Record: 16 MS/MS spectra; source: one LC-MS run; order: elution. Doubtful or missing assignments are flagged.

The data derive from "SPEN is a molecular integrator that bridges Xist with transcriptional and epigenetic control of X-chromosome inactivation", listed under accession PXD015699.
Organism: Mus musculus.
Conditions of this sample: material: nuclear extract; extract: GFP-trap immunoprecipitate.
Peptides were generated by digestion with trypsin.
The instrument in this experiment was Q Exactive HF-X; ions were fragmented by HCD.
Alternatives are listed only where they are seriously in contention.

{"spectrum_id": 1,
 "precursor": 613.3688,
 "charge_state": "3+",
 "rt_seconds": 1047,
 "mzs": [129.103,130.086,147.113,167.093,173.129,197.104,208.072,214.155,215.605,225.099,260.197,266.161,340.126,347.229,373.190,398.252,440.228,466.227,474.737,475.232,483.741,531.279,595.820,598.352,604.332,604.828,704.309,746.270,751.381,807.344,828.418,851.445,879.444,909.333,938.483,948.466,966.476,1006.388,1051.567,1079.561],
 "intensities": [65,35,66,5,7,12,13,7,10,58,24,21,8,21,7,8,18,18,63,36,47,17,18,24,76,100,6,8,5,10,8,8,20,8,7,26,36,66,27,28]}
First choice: not identified
Precursor neutral mass: 1837.085 Da

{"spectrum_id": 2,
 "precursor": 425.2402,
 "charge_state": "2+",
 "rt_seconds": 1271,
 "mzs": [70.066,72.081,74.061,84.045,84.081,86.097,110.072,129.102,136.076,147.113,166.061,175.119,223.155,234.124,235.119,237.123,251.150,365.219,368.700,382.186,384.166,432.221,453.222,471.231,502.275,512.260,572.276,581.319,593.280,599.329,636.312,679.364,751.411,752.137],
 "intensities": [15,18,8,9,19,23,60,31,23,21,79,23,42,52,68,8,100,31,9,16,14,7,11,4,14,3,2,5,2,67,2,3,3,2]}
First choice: LHPHFAK
Conf.: high, 85%
Competing matches: other, very low, 15%
Mass error: +0.2 ppm; Precursor neutral mass: 848.466 Da
Ion assignments:
m/z 251.150: b2
m/z 235.119: int. HP
m/z 599.329: y5
m/z 110.072: imm(H)
m/z 223.155: a2
m/z 365.219: y3
m/z 129.102: y1-H2O
m/z 86.097: imm(L/I)
m/z 147.113: y1
m/z 84.081: imm(K-NH3)
m/z 382.186: int. PHF
m/z 70.066: imm(P)
m/z 502.275: y4
m/z 453.222: int. PHFA
m/z 368.700: y6²⁺

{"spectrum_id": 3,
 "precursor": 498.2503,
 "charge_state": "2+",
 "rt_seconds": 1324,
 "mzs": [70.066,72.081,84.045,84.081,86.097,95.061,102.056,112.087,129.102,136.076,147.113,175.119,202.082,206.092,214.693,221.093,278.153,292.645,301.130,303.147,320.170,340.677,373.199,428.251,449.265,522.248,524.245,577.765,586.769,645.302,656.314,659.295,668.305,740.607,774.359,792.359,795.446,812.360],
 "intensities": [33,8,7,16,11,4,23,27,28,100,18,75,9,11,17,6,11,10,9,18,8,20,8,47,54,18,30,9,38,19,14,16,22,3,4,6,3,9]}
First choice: no peptide assigned
Precursor neutral mass: 994.486 Da

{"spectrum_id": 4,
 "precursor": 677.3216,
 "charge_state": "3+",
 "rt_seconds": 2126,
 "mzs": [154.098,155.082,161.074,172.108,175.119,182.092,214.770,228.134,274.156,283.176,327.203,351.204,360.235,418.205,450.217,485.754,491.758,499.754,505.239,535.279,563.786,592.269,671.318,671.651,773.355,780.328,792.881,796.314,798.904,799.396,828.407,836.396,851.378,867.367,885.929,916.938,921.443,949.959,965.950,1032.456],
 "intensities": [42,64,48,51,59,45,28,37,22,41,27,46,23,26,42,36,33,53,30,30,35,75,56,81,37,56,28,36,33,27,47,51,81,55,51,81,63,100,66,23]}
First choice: not identified
Precursor neutral mass: 2028.943 Da

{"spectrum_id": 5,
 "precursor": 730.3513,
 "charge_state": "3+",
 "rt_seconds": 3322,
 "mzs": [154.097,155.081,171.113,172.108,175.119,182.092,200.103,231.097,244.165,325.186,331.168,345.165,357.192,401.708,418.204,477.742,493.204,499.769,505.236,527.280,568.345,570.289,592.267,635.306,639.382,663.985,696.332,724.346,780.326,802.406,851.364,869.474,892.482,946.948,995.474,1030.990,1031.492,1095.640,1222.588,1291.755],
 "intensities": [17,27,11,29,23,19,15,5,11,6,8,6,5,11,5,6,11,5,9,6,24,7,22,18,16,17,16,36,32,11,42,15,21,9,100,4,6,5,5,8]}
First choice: not identified
Precursor neutral mass: 2188.032 Da

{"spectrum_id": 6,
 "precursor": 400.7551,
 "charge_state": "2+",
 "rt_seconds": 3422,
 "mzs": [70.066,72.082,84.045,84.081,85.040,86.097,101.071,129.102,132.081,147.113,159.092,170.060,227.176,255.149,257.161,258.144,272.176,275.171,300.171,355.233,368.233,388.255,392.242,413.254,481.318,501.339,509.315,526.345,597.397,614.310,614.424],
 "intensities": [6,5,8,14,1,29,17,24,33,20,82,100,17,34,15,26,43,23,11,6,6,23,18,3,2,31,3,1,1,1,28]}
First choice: NVAKLQK
Conf.: very low, 35%
Competing matches: other, moderate, 65%
Precursor neutral mass: 799.496 Da
Ion assignments:
m/z 86.097: imm(L/I)
m/z 258.144: y2-NH3
m/z 129.102: y1-H2O
m/z 388.255: y3
m/z 275.171: y2
m/z 147.113: y1
m/z 392.242: precursor-NH3²⁺
m/z 101.071: imm(Q)
m/z 257.161: a3
m/z 84.081: imm(K-NH3)
m/z 84.045: imm(Q-NH3)
m/z 72.082: imm(V)
m/z 413.254: b4

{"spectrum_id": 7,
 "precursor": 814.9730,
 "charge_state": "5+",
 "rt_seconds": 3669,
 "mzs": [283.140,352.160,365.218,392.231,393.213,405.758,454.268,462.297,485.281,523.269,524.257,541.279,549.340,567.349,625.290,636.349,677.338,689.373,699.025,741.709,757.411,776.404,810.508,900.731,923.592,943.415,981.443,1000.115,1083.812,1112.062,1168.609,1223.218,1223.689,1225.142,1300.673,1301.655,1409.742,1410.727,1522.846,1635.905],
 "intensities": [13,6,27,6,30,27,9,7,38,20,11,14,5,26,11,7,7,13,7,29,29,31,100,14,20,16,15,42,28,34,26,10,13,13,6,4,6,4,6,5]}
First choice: unidentified
Precursor neutral mass: 4069.829 Da

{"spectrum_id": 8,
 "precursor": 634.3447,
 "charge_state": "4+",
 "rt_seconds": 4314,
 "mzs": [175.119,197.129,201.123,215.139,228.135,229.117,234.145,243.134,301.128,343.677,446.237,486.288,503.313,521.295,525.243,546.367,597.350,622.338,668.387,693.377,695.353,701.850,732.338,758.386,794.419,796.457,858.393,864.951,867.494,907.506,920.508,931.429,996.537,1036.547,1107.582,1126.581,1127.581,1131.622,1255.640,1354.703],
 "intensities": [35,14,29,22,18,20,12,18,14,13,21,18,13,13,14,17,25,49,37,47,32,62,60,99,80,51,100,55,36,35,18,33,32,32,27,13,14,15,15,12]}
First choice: KGVTEDDGRPIYALVNLATTSVSK
Conf.: high, 90%
Mass error: +4.3 ppm; Precursor neutral mass: 2533.350 Da
Ion assignments:
m/z 758.386: b14²⁺
m/z 701.850: b13²⁺
m/z 864.951: b16²⁺
m/z 622.338: y6
m/z 693.377: y7
m/z 597.350: y17³⁺
m/z 920.508: y9
m/z 521.295: y5
m/z 234.145: y2

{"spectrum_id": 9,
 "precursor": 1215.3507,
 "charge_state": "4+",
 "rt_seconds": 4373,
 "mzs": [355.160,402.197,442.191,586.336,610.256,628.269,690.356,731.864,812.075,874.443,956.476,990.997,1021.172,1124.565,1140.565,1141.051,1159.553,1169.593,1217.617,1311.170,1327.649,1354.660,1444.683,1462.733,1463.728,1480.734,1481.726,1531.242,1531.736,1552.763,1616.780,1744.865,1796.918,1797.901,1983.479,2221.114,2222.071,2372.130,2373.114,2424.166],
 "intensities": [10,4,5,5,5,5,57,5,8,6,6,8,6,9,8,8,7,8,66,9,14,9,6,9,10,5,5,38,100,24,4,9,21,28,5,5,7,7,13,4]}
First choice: unknown
Precursor neutral mass: 4857.374 Da

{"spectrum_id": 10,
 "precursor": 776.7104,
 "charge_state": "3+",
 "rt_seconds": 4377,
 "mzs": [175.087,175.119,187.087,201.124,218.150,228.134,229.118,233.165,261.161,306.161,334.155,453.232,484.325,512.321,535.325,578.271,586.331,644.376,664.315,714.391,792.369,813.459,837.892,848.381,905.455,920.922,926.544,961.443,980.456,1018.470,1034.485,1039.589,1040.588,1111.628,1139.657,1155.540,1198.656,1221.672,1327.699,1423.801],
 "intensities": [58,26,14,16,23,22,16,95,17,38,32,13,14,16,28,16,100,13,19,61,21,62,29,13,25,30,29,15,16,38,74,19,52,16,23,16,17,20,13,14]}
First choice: SLLSSSSRSTSSTWAESGADRR
Conf.: low, 55%
Competing matches: other, low, 45%
Precursor neutral mass: 2327.109 Da
Ion assignments:
m/z 920.922: y17²⁺
m/z 175.119: y1
m/z 905.455: b9
m/z 201.124: b2
m/z 453.232: b9²⁺

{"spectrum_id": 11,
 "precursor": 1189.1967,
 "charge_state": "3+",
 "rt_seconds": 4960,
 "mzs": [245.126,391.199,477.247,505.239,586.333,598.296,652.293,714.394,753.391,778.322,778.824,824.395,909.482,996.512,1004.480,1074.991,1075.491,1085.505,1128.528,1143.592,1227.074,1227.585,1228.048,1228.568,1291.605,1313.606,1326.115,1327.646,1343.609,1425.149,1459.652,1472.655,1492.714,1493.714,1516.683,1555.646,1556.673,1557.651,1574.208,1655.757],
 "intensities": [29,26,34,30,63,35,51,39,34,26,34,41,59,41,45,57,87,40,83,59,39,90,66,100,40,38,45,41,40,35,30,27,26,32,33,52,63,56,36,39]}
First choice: not identified
Precursor neutral mass: 3564.568 Da

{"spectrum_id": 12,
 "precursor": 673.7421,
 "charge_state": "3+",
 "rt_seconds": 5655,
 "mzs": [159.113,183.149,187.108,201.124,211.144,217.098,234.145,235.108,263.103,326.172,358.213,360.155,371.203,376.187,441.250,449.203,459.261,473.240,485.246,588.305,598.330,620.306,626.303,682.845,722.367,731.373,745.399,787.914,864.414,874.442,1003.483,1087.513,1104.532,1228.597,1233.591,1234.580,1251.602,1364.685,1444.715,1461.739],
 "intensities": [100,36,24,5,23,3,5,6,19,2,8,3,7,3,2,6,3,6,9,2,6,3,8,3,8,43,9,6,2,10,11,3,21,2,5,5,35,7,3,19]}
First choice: unidentified
Precursor neutral mass: 2018.204 Da

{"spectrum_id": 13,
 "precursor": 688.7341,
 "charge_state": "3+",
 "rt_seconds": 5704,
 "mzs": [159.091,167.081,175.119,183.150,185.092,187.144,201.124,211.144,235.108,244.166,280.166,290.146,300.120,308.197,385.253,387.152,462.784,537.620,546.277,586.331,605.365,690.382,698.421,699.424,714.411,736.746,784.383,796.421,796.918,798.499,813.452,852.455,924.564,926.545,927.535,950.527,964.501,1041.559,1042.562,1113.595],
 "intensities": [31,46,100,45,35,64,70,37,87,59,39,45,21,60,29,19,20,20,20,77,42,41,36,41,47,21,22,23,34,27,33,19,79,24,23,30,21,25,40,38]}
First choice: LFLAPLPSSDVPLGQQLLR
Conf.: moderate, 70%
Competing matches: other, very low, 30%
Precursor neutral mass: 2063.180 Da
Ion assignments:
m/z 175.119: y1
m/z 924.564: y8
m/z 1041.559: b10
m/z 926.545: b9
m/z 462.784: y8²⁺

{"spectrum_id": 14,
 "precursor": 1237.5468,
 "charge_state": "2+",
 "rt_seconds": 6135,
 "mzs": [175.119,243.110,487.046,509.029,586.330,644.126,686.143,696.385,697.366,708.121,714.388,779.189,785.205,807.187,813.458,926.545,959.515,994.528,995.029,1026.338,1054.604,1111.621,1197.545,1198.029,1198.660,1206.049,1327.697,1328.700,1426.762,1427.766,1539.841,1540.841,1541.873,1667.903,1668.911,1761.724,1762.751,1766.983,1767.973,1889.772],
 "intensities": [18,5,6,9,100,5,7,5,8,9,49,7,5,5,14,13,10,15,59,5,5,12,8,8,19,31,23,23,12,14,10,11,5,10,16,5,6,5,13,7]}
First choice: not identified
Precursor neutral mass: 2473.079 Da

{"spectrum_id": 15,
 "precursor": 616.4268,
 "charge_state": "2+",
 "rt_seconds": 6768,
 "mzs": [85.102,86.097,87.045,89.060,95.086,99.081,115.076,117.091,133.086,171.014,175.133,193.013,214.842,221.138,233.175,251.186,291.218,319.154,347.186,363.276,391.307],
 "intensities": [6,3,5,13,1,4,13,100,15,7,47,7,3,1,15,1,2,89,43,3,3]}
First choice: no peptide assigned
Precursor neutral mass: 1230.839 Da

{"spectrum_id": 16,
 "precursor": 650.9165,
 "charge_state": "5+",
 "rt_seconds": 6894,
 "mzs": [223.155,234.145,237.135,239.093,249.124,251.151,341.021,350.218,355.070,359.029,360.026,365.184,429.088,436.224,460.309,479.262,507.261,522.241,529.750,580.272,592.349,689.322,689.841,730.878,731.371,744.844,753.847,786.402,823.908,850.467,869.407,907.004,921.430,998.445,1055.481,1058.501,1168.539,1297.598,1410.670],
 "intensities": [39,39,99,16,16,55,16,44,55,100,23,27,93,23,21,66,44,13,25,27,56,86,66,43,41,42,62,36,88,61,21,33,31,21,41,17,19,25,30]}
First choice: unknown
Precursor neutral mass: 3249.546 Da